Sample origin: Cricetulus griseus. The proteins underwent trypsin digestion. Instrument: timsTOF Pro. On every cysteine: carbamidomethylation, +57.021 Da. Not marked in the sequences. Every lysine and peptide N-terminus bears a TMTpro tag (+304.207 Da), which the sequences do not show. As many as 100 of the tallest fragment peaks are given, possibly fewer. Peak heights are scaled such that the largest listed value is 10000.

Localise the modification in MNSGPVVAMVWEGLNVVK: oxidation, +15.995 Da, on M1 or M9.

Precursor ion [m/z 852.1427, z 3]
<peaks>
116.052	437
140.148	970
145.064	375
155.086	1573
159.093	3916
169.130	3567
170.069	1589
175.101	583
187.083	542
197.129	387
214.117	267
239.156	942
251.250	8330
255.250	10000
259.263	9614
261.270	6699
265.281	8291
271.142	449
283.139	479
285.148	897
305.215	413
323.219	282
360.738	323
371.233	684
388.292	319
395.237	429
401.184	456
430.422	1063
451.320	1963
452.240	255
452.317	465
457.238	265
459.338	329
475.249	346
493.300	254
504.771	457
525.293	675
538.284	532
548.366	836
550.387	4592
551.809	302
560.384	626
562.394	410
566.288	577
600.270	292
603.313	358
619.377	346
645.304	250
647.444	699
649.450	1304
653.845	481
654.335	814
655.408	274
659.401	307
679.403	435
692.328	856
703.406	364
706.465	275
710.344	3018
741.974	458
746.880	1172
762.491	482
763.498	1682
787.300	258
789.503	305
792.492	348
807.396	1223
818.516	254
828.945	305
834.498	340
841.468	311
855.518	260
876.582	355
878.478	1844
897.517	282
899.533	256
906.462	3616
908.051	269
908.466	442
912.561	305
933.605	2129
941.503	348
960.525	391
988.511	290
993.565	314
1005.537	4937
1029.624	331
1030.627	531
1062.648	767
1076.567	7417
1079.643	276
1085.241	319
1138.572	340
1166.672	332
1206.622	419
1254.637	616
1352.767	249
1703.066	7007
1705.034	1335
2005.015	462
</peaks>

The modification is assigned to M1: M[Oxidation]NSGPVVAMVWEGLNVVK. The ion evidence from b6+ at 906.462, b7+ at 1005.537 and b8+ at 1076.567 matches a modified M1 and not a modification on M9.

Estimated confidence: firm, 99%
Ion assignments: 159.093 (imm(W)); 305.215 (whole tag); 451.320 (y1+); 550.387 (y2+); 566.288 (b2+); 649.450 (y3+); 692.328 (b4-H2O+); 710.344 (b4+); 763.498 (y4+); 807.396 (b5+); 876.582 (y5+); 906.462 (b6+); 933.605 (y6+); 988.511 (b7-NH3+); 1005.537 (b7+); 1062.648 (y7+); 1076.567 (b8+); 2005.015 (b16+)